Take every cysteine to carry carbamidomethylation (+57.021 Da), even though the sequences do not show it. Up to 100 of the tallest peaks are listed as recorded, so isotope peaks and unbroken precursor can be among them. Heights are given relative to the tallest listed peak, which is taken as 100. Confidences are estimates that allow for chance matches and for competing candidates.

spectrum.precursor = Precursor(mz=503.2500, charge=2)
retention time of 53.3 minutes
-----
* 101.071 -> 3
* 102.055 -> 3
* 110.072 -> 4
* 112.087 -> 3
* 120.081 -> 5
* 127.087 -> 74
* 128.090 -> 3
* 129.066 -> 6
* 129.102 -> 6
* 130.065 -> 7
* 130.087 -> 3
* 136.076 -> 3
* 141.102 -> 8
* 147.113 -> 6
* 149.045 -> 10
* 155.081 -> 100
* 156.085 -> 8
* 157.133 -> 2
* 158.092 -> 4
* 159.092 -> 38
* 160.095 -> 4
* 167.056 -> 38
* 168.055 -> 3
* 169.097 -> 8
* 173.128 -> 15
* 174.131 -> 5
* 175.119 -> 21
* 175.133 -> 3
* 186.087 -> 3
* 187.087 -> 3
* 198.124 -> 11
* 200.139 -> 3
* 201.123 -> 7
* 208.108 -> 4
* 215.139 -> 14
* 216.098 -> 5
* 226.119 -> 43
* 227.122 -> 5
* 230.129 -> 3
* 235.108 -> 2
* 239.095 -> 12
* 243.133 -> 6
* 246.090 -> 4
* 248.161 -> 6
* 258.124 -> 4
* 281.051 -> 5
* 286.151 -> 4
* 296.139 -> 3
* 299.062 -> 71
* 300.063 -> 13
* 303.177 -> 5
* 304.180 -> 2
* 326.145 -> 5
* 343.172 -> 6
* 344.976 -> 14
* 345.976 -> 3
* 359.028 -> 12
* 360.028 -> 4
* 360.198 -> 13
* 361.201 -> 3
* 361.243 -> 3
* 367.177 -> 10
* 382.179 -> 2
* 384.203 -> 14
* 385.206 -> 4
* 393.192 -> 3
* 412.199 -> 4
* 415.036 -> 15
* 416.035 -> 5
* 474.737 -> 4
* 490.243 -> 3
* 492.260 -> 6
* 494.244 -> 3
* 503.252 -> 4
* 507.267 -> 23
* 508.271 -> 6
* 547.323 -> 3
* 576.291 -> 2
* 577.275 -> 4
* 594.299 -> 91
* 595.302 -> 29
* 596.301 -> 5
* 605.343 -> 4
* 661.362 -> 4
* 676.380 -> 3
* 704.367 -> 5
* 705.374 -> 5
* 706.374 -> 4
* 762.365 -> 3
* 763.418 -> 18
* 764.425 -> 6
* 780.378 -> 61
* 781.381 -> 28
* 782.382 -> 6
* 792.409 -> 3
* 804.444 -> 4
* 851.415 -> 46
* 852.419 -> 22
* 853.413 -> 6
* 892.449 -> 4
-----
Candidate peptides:
#1 GPAWSFGQR (prob. 0.99)
Modifications: none; Chemical formula: C46H64N14O12; Calculated mass: 1004.4828 Da; Precursor error: +2.6 ppm; Explained intensity: 64%; Bonds covered: 8 of 8; Source protein: Uncharacterized protein (CHLRE_08g358561v5, A0A2K3DGA2)
Fragment assignments: 175.12 is y1, 303.18 is y2, 360.20 is y3, 507.27 is y4, 594.30 is y5, 780.38 is y6, 851.42 is y7, 474.74 is y8++, 155.08 is b2, 226.12 is b3, 412.20 is b4, 158.09 is y1-NH3, 286.15 is y2-NH3, 343.17 is y3-NH3, 490.24 is y4-NH3, 576.29 is y5-H2O, 577.28 is y5-NH3, 762.37 is y6-H2O, 382.18 is y6-NH3++, 208.11 is b3-H2O, 127.09 is a2, 198.12 is a3, 384.20 is a4, 494.24 is parent-H2O++, 141.10 is int(PA-CO), 169.10 is int(PA), 186.09 is int(GQ), 230.13 is int(AW-CO), 235.11 is int(SF), 258.12 is int(AW), 101.07 is Imm-Q, 112.09 is Imm-R-NH3, 120.08 is Imm-F, 159.09 is Imm-W, 128.09 is a2 isotope, 156.09 is b2 isotope, 160.10 is Imm-W isotope, 227.12 is b3 isotope, 304.18 is y2 isotope, 361.20 is y3 isotope, 385.21 is a4 isotope, 508.27 is y4 isotope, 595.30 is y5 isotope, 596.30 is y5 2nd isotope, 781.38 is y6 isotope, 782.38 is y6 2nd isotope, 852.42 is y7 isotope

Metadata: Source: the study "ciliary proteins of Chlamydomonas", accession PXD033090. Organism(s): Chlamydomonas reinhardtii. Experimental condition: strain: 21gr (CC-1690, mt+); genotype: wild type; material: cilia. The proteins were cleaved with trypsin. Acquisition: HCD on Q Exactive HF.